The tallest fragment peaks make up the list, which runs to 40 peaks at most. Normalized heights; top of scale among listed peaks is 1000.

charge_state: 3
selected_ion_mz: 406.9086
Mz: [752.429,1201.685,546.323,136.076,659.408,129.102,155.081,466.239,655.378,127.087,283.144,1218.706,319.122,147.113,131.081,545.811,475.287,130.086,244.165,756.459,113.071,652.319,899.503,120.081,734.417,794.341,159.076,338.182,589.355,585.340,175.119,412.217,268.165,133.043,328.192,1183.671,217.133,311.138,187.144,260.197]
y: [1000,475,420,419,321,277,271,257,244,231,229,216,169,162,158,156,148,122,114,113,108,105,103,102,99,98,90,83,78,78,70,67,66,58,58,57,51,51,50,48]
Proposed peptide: KID[Dehydrated]KYTEVLK (moderate, 70%); another sequence or form (very weak, 30%)
Peak annotations: 129.102 = y1-H2O; 130.086 = y1-NH3; 136.076 = Imm-Y; 147.113 = y1; 260.197 = y2; 545.811 = y9^2; 589.355 = y5; 1218.706 = precursor

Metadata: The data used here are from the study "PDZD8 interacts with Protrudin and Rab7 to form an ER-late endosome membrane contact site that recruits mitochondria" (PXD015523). The sample material stems from Homo sapiens. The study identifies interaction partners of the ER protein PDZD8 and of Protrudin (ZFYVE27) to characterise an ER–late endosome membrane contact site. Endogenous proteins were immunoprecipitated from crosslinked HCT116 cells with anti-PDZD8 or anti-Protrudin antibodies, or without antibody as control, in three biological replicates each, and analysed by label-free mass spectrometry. The peptides result from digestion with trypsin. MS instrument: Q Exactive Plus. Where isotope peaks gave a fragment's charge, it was converted to its singly charged m/z.